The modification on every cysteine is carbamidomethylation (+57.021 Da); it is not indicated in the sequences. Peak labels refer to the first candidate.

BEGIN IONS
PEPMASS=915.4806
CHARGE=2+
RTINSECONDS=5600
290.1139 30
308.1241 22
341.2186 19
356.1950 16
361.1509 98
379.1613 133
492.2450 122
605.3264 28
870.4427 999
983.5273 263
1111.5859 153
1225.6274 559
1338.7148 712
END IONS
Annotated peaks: y8 at 870.4427, y9 +I at 983.5273, y10 +Q at 1111.5859, y11 +N at 1225.6274, y12 +L at 1338.7148, b2 +(carb)-YT at 308.1241, b3 +A at 379.1613, b4 +I at 492.2450, b5 +L at 605.3264, b2-H2O at 290.1139, b3-H2O at 361.1509, int(ILN) at 341.2186, int(LNQ) at 356.1950
Suggested sequence: (carb)-YTAILNQIPSHSSSIR
Match confidence: 0.40
Competing matches: something unlisted, 0.60

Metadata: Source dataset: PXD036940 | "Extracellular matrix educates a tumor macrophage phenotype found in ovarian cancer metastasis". Organism: Homo sapiens. The study asks whether the tumor extracellular matrix directly educates tumor-associated macrophage phenotypes in ovarian cancer omental metastasis. Patient metastatic tissues were decellularized, and their ECM composition was profiled by ECM-focused proteomics; these profiles were grouped into ECM composition groups and related to disease score and immune cell counts. Monocytes were then cultured on the decellularized tissues. The sample: clinical group: ovarian cancer metastasis; extract: ECM enrichment, urea solubilization, trypsin digest. Digestion: trypsin. Instrument = Q Exactive.